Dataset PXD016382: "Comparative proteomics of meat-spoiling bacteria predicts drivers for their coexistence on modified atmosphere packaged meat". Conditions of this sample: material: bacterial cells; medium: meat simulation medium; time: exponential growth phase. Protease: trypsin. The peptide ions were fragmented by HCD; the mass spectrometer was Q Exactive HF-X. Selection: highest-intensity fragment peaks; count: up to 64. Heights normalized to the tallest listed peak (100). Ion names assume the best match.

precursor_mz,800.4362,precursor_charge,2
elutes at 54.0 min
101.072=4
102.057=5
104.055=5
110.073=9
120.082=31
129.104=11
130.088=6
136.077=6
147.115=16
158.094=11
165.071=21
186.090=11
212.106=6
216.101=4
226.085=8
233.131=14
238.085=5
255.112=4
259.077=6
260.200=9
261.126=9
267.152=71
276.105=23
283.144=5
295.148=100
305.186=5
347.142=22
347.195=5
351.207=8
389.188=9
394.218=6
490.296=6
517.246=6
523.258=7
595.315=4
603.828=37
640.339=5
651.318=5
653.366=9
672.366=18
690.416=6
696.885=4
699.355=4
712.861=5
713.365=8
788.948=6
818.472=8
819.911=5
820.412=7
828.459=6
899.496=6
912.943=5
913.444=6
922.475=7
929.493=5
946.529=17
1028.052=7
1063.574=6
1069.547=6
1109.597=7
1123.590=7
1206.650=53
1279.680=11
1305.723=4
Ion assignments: 147.115 is y1 +K; 260.200 is y2 +L; 490.296 is y4 +TE; 690.416 is y6 +TV; 818.472 is y7 +Q; 946.529 is y8 +Q; 1109.597 is y9 +Y; 1206.650 is y10 +P; 603.828 is y10^2; 1305.723 is y11 +V; 653.366 is y11^2; 295.148 is b2 +FF; 394.218 is b3 +V; 129.104 is y1-H2O; 130.088 is y1-NH3; 595.315 is y10-NH3^2; 267.152 is a2; 233.131 is int. PY-CO; 261.126 is int. PY; 389.188 is int. PYQ; 517.246 is int. PYQQ; 101.072 is Q immonium; 102.057 is E immonium; 120.082 is F immonium; 136.077 is Y immonium
Rank 1: FFVPYQQTVTELK, secure
Modified residues: none
Molecular formula: C77H114N16O21
Precursor mass error: +14.6 ppm
Intensity explained: 60%
Bond coverage: 9 of 12
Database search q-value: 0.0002
Precursor neutral mass: 1598.858 Da
Order taken from the database: T8-V9, T10-E11
Probably mixed in: M[Oxidation]QAYSDILAIGVSHAGVPEVAEK (3+, m/z 801.09): 276.105 is b2; 347.142 is b3; 347.195 is y3; 672.366 is y6; 828.459 is y8; 899.496 is y9; 1123.590 is y11; 1279.680 is y13